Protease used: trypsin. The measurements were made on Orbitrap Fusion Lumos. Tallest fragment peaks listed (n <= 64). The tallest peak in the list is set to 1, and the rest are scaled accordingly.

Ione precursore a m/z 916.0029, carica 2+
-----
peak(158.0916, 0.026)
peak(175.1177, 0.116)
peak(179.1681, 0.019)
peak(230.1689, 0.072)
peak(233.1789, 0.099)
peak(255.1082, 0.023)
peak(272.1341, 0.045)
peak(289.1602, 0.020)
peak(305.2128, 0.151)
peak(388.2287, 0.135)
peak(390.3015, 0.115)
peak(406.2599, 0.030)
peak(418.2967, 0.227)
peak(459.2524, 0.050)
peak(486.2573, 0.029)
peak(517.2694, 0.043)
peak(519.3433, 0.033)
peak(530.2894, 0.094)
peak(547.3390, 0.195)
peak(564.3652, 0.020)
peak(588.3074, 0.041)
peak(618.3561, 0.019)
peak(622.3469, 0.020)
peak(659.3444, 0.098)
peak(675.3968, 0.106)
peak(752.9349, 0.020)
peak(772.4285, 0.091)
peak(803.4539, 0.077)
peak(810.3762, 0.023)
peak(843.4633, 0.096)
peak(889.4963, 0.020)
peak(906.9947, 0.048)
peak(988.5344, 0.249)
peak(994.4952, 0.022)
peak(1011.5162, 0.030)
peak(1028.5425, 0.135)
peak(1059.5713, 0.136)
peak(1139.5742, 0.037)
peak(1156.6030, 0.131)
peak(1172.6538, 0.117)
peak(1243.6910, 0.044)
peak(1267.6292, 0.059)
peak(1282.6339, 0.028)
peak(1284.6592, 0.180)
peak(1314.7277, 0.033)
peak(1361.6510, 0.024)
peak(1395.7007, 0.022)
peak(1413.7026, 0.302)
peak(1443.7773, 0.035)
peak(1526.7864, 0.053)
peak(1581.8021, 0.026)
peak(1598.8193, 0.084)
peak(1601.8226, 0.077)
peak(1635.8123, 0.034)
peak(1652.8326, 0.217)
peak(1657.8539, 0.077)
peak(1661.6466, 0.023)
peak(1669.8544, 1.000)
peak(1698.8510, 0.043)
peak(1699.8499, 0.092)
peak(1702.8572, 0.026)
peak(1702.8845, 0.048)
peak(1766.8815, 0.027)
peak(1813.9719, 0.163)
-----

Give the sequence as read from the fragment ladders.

A precursor at m/z 916.0029 with charge 2+ means a neutral mass of 1829.991 Da.

Here is the y series, read from the C-terminus and starting from water plus a proton (19.018):
y1 175.1177: +156.0999 = R
y2 289.1602: +114.0425 = N
y3 388.2287: +99.0685 = V
y4 517.2694: +129.0407 = E
y5 588.3074: +71.0380 = A
y6 659.3444: +71.0370 = A
y7 772.4285: +113.0841 = L/I
y8 843.4633: +71.0348 = A
y10 1028.5425: +185.0792 = possibly A + N, or G + Q (order not shown)
y11 1156.6030: +128.0605 = Q
y12 1284.6592: +128.0562 = Q
y13 1413.7026: +129.0434 = E
MH+ - last y ion: 417.30 = L/I with the terminal +304.21

b series, read from the N-terminus, starting from a proton (1.007):
b1 418.2967: +417.2894 = L/I with the terminal +304.21
b2 547.3390: +129.0423 = E
b3 675.3968: +128.0578 = Q
b4 803.4539: +128.0571 = Q
b6 988.5344: +185.0805 = possibly A + N, or G + Q (order not shown)
b7 1059.5713: +71.0369 = A
b8 1172.6538: +113.0825 = L/I
b9 1243.6910: +71.0372 = A
b10 1314.7277: +71.0367 = A
b11 1443.7773: +129.0496 = E
Taking water and the last b ion from MH+ leaves 369.21 = a gap (residues unknown)

Sequence with mass gaps: [+304.2071]-LEQQ(185.0805 Da)ALAAEVNR. L stands for leucine or isoleucine, which have the same mass.

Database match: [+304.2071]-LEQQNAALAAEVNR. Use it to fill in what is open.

NA accounts for the 185.0805 gap (calc. 185.080).
Its calculated mass is 1829.992 Da, and the precursor gives 1829.991.

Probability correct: 0.99
Fragment assignments: 1413.70 is y13+, 988.53 is b6+, 418.30 is b1+, 547.34 is b2+, 1284.66 is y12+, 305.21 is whole tag, 1059.57 is b7+, 1028.54 is y10+, 388.23 is y3+, 1156.60 is y11+, 1172.65 is b8+, 175.12 is y1+, 390.30 is a1+, 675.40 is b3+, 659.34 is y6+, 843.46 is y8+, 772.43 is y7+, 803.45 is b4+, 1267.63 is y12-NH3+, 906.99 is p-H2O++, 272.13 is y2-NH3+, 1243.69 is b9+, 517.27 is y4+, 588.31 is y5+, 1139.57 is y11-NH3+, 1443.78 is b11+, 519.34 is a2+, 1314.73 is b10+, 1011.52 is y10-NH3+, 158.09 is y1-NH3+, 1395.70 is y13-H2O+, 289.16 is y2+